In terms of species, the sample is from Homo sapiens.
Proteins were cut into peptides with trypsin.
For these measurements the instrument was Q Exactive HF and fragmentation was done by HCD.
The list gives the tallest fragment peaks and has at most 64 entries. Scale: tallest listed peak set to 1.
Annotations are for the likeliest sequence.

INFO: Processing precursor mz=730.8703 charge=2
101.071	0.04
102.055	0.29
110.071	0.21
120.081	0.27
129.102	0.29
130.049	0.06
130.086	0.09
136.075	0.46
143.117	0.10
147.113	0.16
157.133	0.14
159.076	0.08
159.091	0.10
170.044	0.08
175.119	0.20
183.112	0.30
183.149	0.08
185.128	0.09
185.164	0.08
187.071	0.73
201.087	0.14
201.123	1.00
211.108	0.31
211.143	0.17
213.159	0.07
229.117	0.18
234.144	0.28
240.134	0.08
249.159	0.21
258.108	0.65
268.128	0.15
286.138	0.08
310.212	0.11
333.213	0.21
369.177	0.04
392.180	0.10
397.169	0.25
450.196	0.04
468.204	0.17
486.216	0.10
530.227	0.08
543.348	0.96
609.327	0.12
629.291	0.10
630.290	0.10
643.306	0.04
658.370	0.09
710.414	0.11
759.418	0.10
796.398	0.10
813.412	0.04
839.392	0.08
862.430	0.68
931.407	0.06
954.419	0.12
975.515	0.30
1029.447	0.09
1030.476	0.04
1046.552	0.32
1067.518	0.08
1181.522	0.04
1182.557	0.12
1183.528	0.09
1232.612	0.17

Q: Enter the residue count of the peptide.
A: 14 amino acid residues.

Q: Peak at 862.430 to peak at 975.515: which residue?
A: For a gap of 113.085, the match is leucine or isoleucine (L/I), with residue mass 113.084.

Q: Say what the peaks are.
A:
y1 +K: 147.11
y2 +S: 234.14
y3 +V: 333.21
y5 +PL: 543.35
y6 +D: 658.37
y7 +T: 759.42
y8 +C: 862.43
y9 +I: 975.52
y10 +A: 1046.55
y12 +GE: 1232.61
b2 +EV: 229.12
b3 +G: 286.14
b5 +EA: 486.22
y1-H2O: 129.10
y1-NH3: 130.09
b2-H2O: 211.11
b3-H2O: 268.13
b4-H2O: 397.17
b5-H2O: 468.20
a1: 102.06
a2: 201.12
int. AI-CO: 157.13
int. GE-CO: 159.08
int. PL-CO: 183.15
int. AI: 185.13
int. LV-CO: 185.16
int. GE: 187.07
int. EA: 201.09
int. PL: 211.14
int. LV: 213.16
int. GEA: 258.11
int. PLV: 310.21

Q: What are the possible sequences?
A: EVGEAICTDPLVSK
How sure: very strong
Other possibilities: none

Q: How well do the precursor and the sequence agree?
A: +2.2 ppm, based on a calculated m/z of 730.8687.

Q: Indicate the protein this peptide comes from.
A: Succinate-semialdehyde dehydrogenase, mitochondrial (ALDH5A1, P51649), residues 266 to 279.

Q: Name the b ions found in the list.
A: b2, b3 and b5.